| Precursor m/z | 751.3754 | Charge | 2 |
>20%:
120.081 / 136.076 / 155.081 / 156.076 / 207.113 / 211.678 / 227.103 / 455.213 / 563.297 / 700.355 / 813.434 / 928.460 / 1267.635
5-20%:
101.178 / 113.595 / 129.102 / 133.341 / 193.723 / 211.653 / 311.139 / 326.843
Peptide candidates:
- SFPEIDLHPQYR [0.90]
Modified residues: none | Monoisotopic mass: 1500.7361 Da | Explained intensity: 70% | Cleavages seen: 5 of 11 | Protein's organism: Bacillus subtilis | Measured neutral mass: 1500.736 Da
Annotation:
F immonium 120.081
Y immonium 136.076
a2+ 207.113
internal PE 227.103
internal PEID 455.213
y4+ 563.297
y5+ 700.355
y6+ 813.434
y7+ 928.460
y10+ 1267.635

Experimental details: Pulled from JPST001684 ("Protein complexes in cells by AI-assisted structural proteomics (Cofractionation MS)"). Derived from Bacillus subtilis subsp. subtilis str. 168. Conditions of this sample: strain: 168. Cleaved with trypsin. MS used: Q Exactive.